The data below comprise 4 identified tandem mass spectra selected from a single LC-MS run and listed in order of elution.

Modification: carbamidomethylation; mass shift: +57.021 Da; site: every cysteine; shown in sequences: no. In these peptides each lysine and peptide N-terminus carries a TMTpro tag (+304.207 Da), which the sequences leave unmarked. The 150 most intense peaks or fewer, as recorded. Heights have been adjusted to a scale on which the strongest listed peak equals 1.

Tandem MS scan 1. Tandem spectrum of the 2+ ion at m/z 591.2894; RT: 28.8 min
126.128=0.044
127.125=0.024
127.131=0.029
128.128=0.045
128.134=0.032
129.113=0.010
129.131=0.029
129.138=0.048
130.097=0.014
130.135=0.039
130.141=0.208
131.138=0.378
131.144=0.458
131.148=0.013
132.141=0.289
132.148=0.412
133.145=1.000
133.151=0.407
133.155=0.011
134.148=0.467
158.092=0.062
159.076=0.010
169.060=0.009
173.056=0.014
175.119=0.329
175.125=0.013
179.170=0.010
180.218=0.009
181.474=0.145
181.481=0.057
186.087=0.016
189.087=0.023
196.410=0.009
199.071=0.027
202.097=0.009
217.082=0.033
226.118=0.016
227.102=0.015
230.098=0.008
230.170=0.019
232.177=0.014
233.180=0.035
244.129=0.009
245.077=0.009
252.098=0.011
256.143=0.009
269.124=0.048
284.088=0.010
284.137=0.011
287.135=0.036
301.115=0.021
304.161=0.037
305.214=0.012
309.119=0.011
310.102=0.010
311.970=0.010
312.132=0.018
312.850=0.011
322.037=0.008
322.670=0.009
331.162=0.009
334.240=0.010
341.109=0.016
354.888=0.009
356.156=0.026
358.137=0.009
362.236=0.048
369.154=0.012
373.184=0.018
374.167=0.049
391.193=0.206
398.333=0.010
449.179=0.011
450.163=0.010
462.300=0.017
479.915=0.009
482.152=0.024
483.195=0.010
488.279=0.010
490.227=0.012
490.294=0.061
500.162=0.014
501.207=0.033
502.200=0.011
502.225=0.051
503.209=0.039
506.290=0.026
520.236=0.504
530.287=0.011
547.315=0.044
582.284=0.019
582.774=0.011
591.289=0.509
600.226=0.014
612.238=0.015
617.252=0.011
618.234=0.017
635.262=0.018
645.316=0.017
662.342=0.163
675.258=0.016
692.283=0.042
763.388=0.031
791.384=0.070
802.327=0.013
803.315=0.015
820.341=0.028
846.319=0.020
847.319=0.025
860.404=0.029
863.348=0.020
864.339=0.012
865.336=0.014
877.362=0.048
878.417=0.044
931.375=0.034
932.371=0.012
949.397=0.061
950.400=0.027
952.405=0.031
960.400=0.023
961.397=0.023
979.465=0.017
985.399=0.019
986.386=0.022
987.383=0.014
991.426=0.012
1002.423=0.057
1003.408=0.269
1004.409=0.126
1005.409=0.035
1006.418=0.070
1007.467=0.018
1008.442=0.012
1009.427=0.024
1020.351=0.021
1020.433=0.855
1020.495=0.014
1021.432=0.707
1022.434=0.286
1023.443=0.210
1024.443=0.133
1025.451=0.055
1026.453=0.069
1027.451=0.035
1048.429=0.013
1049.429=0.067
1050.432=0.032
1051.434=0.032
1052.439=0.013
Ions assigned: 175.119 is y1 +R, 304.161 is y2 +E, 391.193 is y3 +S, 520.236 is y4 +E, 635.262 is y5 +D, 692.283 is y6 +G, 820.341 is y7 +Q, 362.236 is b1 +G, 490.294 is b2 +Q, 547.315 is b3 +G, 662.342 is b4 +D, 791.384 is b5 +E, 878.417 is b6 +S, 1007.467 is b7 +E, 158.092 is y1-NH3, 287.135 is y2-NH3, 373.184 is y3-H2O, 374.167 is y3-NH3, 502.225 is y4-H2O, 503.209 is y4-NH3, 617.252 is y5-H2O, 618.234 is y5-NH3, 675.258 is y6-NH3, 802.327 is y7-H2O, 803.315 is y7-NH3, 530.287 is b3-NH3, 645.316 is b4-NH3, 860.404 is b6-H2O, 334.240 is a1, 462.300 is a2, 763.388 is a5, 979.465 is a7, 582.284 is parent-H2O^2+, 582.774 is parent-NH3^2+, 591.289 is parent^2+, 173.056 is int. GD, 186.087 is int. QG, 189.087 is int. ES-CO, 199.071 is int. ES-H2O, 217.082 is int. ES, 245.077 is int. DE, 301.115 is int. QGD, 129.113 is imm R, 305.214 is tag ion, 126.128 is reporter, 127.125 is reporter, 127.131 is reporter, 128.128 is reporter, 128.134 is reporter, 129.131 is reporter, 129.138 is reporter, 130.135 is reporter, 130.141 is reporter, 131.138 is reporter, 131.144 is reporter, 131.148 is reporter, 132.141 is reporter, 132.148 is reporter, 133.145 is reporter, 133.151 is reporter, 133.155 is reporter, 134.148 is reporter
Peptide: GQGDESER
Assignment confidence: confident
PTMs: only the fixed ones; Formula: C40[13C]7H77N13[15N]2O20; Calculated mass: 1180.5645 Da; Intensity explained: 60%; Cleavages seen: 7 of 7

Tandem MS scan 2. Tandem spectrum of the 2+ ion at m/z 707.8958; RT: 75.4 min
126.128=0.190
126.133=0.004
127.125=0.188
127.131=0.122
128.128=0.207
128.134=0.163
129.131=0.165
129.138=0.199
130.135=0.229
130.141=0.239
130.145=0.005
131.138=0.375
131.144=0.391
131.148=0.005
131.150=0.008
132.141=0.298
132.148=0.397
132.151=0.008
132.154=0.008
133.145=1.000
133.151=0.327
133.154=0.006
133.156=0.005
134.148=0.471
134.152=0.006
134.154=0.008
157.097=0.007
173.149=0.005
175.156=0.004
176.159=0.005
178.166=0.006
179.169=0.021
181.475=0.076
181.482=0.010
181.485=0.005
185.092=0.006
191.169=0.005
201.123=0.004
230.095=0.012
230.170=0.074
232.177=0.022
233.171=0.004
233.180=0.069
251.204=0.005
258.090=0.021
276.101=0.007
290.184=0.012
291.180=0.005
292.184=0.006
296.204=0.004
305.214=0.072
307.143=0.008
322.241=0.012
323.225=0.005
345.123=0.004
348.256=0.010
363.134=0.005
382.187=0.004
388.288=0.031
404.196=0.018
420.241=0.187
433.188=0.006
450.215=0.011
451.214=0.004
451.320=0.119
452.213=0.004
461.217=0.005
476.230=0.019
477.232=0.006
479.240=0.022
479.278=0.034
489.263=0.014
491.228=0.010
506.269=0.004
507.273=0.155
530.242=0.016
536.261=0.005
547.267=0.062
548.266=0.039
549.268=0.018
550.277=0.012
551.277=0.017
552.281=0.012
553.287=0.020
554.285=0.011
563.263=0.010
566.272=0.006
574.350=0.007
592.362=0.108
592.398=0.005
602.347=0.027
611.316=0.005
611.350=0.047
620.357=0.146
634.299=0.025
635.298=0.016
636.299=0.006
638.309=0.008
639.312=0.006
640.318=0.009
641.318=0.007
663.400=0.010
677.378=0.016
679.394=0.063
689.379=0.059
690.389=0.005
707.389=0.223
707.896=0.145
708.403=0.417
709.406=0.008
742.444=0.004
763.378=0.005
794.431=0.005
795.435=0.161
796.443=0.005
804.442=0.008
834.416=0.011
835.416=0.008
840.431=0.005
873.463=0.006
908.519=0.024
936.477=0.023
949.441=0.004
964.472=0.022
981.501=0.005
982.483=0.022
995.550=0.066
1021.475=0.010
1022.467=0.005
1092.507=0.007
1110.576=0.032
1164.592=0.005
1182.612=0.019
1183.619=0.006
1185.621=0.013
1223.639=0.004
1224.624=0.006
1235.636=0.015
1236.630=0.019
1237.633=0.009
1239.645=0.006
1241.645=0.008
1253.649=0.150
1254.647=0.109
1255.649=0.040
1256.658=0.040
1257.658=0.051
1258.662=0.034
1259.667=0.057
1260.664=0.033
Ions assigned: 451.320 is y1 +K, 611.350 is y2 +C, 795.435 is y4 +SP, 908.519 is y5 +L, 995.550 is y6 +S, 420.241 is b1 +D, 507.273 is b2 +S, 620.357 is b3 +L, 804.442 is b5 +SP, 964.472 is b6 +C, 690.389 is y3-H2O, 489.263 is b2-H2O, 602.347 is b3-H2O, 689.379 is b4-H2O, 479.278 is a2, 592.362 is a3, 936.477 is a6, 707.896 is parent^2+, 157.097 is int. SP-CO, 185.092 is int. SP, 201.123 is int. SL, 230.095 is int. PC-CO, 258.090 is int. PC, 345.123 is int. SPC, 305.214 is tag ion, 126.128 is reporter, 126.133 is reporter, 127.125 is reporter, 127.131 is reporter, 128.128 is reporter, 128.134 is reporter, 129.131 is reporter, 129.138 is reporter, 130.135 is reporter, 130.141 is reporter, 130.145 is reporter, 131.138 is reporter, 131.144 is reporter, 131.148 is reporter, 131.150 is reporter, 132.141 is reporter, 132.148 is reporter, 132.151 is reporter, 132.154 is reporter, 133.145 is reporter, 133.151 is reporter, 133.154 is reporter, 133.156 is reporter, 134.148 is reporter, 134.152 is reporter, 134.154 is reporter, 796.443 is y4 isotope
Peptide: DSLSPCK
Assignment confidence: fairly confident
PTMs: only the fixed ones; Formula: C48[13C]14H105N11[15N]4O19S; Calculated mass: 1413.7783 Da; Intensity explained: 74%; Cleavages seen: 5 of 6; Source protein: MAGUK p55 subfamily member 2 (Mpp2, Q9WV34); Position in protein: 241-247

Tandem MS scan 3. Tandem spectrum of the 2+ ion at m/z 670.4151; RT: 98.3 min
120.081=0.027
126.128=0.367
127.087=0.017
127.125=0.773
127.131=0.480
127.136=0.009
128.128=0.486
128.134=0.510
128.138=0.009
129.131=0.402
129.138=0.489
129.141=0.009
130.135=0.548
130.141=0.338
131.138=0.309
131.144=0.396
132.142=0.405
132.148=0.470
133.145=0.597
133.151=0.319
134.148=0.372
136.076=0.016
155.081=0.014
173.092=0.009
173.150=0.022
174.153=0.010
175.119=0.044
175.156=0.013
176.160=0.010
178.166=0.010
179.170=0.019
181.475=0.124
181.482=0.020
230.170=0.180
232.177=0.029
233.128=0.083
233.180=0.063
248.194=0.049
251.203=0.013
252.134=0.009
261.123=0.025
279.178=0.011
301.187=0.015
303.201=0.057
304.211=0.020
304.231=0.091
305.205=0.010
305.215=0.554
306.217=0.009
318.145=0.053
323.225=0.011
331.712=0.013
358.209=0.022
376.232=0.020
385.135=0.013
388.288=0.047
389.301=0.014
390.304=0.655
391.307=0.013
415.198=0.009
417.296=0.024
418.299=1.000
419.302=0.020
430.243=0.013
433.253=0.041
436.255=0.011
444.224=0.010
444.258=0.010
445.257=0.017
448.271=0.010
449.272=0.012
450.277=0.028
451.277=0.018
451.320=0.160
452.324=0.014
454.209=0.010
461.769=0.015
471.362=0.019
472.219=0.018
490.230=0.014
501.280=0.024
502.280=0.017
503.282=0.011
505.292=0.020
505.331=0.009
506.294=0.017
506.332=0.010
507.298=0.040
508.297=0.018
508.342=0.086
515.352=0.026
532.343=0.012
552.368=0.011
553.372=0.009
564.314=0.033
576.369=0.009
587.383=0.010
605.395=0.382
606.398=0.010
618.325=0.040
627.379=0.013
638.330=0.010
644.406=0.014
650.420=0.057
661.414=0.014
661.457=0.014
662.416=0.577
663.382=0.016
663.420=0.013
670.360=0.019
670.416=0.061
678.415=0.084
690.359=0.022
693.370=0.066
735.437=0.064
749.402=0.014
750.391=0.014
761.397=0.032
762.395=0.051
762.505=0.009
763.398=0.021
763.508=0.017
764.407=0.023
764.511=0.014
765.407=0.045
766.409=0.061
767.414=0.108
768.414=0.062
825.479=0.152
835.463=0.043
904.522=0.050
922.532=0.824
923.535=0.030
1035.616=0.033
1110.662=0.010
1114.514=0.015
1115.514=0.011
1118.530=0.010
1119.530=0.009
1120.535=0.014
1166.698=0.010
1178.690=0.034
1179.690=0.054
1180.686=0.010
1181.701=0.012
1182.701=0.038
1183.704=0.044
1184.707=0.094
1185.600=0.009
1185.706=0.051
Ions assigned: 451.320 is y1 +K, 508.342 is y2 +G, 605.395 is y3 +P, 662.416 is y4 +G, 331.712 is y4^2+, 825.479 is y5 +Y, 922.532 is y6 +P, 461.769 is y6^2+, 418.299 is b1 +L, 515.352 is b2 +P, 678.415 is b3 +Y, 735.437 is b4 +G, 587.383 is y3-H2O, 644.406 is y4-H2O, 390.304 is a1, 650.420 is a3, 661.414 is parent-H2O^2+, 670.416 is parent^2+, 127.087 is int. GP-CO, 155.081 is int. GP, 233.128 is int. PY-CO, 261.123 is int. PY, 318.145 is int. PYG, 415.198 is int. PYGP, 472.219 is int. PYGPG, 136.076 is imm Y, 305.215 is tag ion, 126.128 is reporter, 127.125 is reporter, 127.131 is reporter, 127.136 is reporter, 128.128 is reporter, 128.134 is reporter, 128.138 is reporter, 129.131 is reporter, 129.138 is reporter, 129.141 is reporter, 130.135 is reporter, 130.141 is reporter, 131.138 is reporter, 131.144 is reporter, 132.142 is reporter, 132.148 is reporter, 133.145 is reporter, 133.151 is reporter, 134.148 is reporter, 306.217 is tag ion isotope, 391.307 is a1 isotope, 419.302 is b1 isotope, 452.324 is y1 isotope, 606.398 is y3 isotope, 663.420 is y4 isotope, 923.535 is y6 isotope
Peptide: LPYGPGK
Assignment confidence: confident
PTMs: only the fixed ones; Formula: C51[13C]14H104N10[15N]4O15; Calculated mass: 1338.8157 Da; Intensity explained: 82%; Cleavages seen: 6 of 6; Source protein: Secretogranin-2 (Scg2, Q03517); Position in protein: 468-474

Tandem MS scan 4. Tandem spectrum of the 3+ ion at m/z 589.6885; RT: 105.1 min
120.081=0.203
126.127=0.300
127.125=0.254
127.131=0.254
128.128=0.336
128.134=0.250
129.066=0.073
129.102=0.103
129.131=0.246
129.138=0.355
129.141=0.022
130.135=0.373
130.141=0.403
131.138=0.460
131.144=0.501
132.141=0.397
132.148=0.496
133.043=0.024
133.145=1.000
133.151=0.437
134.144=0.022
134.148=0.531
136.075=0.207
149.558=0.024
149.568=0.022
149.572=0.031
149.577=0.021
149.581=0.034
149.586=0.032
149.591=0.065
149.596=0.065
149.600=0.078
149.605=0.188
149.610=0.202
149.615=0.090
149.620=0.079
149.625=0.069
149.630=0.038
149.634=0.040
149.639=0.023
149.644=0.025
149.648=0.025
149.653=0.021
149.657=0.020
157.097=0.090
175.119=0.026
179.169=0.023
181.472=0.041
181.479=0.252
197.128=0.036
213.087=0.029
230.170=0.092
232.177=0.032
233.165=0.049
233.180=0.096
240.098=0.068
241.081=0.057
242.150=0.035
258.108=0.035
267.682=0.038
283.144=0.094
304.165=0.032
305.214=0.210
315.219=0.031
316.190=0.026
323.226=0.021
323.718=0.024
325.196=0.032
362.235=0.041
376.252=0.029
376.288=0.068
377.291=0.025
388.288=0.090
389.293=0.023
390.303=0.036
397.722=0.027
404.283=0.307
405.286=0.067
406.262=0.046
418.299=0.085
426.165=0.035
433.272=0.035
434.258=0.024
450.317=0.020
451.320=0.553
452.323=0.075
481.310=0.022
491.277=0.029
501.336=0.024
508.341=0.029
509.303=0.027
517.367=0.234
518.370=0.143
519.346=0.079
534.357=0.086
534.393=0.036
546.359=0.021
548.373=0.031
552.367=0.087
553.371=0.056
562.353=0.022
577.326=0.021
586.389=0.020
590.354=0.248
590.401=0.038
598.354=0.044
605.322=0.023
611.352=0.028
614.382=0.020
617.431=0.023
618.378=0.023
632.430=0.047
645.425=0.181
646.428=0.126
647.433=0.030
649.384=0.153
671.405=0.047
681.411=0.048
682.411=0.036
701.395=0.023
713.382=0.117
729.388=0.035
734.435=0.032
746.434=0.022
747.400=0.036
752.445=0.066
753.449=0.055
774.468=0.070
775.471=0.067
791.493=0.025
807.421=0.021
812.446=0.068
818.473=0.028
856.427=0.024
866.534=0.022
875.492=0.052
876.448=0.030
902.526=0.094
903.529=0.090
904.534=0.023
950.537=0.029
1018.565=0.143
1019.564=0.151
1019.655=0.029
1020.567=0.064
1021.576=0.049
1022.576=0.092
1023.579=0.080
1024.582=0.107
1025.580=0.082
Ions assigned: 451.320 is y1 +K, 552.367 is y2 +T, 681.411 is y3 +E, 752.445 is y4 +A, 433.272 is y5^2+ +I, 404.283 is b1 +V, 517.367 is b2 +L, 645.425 is b3 +Q, 774.468 is b4 +E, 902.526 is b5 +Q, 534.357 is y2-H2O, 267.682 is y2-H2O^2+, 734.435 is y4-H2O, 376.288 is a1, 617.431 is a3, 305.214 is tag ion, 126.127 is reporter, 127.125 is reporter, 127.131 is reporter, 128.128 is reporter, 128.134 is reporter, 129.131 is reporter, 129.138 is reporter, 129.141 is reporter, 130.135 is reporter, 130.141 is reporter, 131.138 is reporter, 131.144 is reporter, 132.141 is reporter, 132.148 is reporter, 133.145 is reporter, 133.151 is reporter, 134.144 is reporter, 134.148 is reporter, 377.291 is a1 isotope, 405.286 is b1 isotope, 452.323 is y1 isotope, 518.370 is b2 isotope, 553.371 is y2 isotope, 646.428 is b3 isotope, 647.433 is b3 2nd isotope, 682.411 is y3 isotope, 753.449 is y4 isotope, 775.471 is b4 isotope, 903.529 is b5 isotope, 904.534 is b5 2nd isotope
Peptide: VLQEQIAETK
Assignment confidence: confident
PTMs: only the fixed ones; Formula: C66[13C]14H137N15[15N]4O24; Calculated mass: 1766.0435 Da; Intensity explained: 62%; Cleavages seen: 9 of 9; Source protein: GRIP and coiled-coil domain-containing protein 1 (Gcc1, Q9D4H2); Position in protein: 217-226

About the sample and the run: The study covers Homo sapiens and Mus musculus. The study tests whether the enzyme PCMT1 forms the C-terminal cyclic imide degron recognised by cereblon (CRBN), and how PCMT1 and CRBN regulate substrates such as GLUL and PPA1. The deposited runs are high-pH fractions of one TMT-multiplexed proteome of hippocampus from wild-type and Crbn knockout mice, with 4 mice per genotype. Sample conditions: run type: fraction series; material: hippocampus; tmt channels: wild type and Crbn knockout mice (4 each); fraction: 4. The enzyme used for digestion was trypsin. Instrument used: Orbitrap Eclipse. Fragmentation used: HCD.